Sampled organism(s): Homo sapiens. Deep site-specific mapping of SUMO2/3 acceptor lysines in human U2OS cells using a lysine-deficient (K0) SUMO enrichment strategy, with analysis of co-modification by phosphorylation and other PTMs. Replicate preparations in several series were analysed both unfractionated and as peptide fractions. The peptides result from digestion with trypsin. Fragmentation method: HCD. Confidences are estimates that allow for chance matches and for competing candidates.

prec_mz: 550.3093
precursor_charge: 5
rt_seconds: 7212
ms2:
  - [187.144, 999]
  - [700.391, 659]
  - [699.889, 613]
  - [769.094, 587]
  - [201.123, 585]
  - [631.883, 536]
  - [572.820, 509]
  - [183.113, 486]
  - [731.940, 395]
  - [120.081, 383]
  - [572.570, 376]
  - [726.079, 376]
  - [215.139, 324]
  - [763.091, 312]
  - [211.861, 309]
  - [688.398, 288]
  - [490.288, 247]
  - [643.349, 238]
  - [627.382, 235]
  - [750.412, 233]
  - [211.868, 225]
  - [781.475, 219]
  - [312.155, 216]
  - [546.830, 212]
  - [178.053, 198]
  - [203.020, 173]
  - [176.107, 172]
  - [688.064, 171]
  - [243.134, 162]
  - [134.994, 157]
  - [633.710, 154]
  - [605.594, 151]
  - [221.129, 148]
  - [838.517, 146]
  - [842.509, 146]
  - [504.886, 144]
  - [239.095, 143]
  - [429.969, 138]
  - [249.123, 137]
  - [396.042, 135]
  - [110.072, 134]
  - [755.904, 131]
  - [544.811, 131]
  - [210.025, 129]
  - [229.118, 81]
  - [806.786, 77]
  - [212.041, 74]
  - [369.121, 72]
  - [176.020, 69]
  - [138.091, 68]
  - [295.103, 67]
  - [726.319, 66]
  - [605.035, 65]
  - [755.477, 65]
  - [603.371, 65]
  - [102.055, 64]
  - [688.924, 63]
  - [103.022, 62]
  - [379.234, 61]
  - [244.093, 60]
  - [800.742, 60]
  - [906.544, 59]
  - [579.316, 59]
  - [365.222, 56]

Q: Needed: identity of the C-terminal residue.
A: Arginine [R].

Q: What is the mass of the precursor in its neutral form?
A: Using (m/z − 1.00728) × 5, the mass is 2746.510 Da.

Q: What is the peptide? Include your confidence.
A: EVTLENYSHLVSLGILHSKPELIR (0.99)

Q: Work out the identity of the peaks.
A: {"627.382": "y5", "755.477": "y6", "842.509": "y7", "490.288": "y8^2+", "546.830": "y9^2+", "603.371": "y10^2+", "631.883": "y11^2+", "731.940": "y13^2+", "781.475": "y14^2+", "906.544": "y16^2+", "633.710": "y17^3+", "688.064": "y18^3+", "726.079": "y19^3+", "769.094": "y20^3+", "806.786": "y21^3+", "229.118": "b2", "312.155": "b3-18", "102.055": "a1", "201.123": "a2", "110.072": "imm(H)", "688.398": "y18^3+ isotope"}

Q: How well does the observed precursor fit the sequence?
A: The calculated m/z equals 550.3076; accordingly, the error equals +3.0 ppm.